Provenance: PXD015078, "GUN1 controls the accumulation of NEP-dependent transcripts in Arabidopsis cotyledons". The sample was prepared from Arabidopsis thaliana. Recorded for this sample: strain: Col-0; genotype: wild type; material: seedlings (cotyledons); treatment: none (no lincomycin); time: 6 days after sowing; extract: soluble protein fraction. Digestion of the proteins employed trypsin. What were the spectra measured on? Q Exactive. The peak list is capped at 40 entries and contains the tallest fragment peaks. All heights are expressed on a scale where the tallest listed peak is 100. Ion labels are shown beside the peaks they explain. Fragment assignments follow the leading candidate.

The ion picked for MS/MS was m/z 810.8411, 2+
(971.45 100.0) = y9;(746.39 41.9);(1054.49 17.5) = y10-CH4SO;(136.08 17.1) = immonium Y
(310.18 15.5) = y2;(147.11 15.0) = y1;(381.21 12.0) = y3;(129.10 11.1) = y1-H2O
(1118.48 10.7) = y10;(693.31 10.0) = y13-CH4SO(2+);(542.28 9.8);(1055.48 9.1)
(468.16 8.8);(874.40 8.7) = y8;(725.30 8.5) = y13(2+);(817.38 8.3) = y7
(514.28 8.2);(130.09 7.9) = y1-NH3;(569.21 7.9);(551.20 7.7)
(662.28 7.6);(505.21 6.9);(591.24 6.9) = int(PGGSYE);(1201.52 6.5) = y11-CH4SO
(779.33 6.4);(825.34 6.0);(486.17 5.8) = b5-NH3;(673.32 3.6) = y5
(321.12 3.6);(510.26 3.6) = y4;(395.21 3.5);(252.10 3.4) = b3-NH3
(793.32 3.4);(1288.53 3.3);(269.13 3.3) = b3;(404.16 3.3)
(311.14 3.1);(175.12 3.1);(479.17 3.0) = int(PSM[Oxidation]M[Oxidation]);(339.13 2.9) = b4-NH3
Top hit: NGPSM[Oxidation]M[Oxidation]PGGSYEAYK, probability 99%
Precursor error: +5.0 ppm
Matched intensity: 66%
From protein: 6-phosphogluconate dehydrogenase, decarboxylating 2 (PGD2, Q9FWA3)
Protein positions: 141-155
Organism: Arabidopsis thaliana